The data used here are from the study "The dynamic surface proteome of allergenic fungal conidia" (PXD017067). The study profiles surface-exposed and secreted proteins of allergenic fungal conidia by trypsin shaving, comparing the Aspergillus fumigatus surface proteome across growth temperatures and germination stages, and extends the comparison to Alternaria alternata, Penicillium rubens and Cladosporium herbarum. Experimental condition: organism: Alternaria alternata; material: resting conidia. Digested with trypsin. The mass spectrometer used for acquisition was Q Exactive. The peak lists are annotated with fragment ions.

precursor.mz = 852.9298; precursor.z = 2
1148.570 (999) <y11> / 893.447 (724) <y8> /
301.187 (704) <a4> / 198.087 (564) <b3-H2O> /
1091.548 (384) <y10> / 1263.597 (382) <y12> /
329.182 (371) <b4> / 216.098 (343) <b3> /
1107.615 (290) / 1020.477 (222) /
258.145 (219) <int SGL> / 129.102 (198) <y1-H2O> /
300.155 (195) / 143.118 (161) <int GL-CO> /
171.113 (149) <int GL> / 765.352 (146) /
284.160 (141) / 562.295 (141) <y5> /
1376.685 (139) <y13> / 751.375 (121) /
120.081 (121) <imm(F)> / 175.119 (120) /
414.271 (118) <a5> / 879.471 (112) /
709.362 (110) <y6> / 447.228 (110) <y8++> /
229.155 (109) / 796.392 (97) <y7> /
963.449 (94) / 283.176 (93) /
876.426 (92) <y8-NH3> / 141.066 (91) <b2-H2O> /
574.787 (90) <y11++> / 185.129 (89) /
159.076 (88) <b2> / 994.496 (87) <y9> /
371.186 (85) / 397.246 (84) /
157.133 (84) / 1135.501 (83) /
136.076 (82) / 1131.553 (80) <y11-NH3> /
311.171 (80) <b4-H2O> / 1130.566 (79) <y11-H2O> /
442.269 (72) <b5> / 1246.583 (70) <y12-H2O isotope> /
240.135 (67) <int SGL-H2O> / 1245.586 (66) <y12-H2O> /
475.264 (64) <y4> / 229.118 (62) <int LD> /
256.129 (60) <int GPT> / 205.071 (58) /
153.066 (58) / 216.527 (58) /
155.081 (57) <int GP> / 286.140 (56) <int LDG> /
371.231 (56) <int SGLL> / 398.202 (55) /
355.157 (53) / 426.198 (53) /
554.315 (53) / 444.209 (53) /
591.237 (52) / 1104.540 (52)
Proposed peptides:
1. ASGLLDGPTPSFSGDRK (very strong, 99%)
Molecular formula: C73H117N21O26; Monoisotopic mass: 1703.8479 Da; Precursor mass error: -1.7 ppm; Share of listed intensity explained: 73%; Protein match: 6-phosphogluconate dehydrogenase, decarboxylating (AA0117_g11404, A0A177D5X7); Precursor neutral mass: 1703.845 Da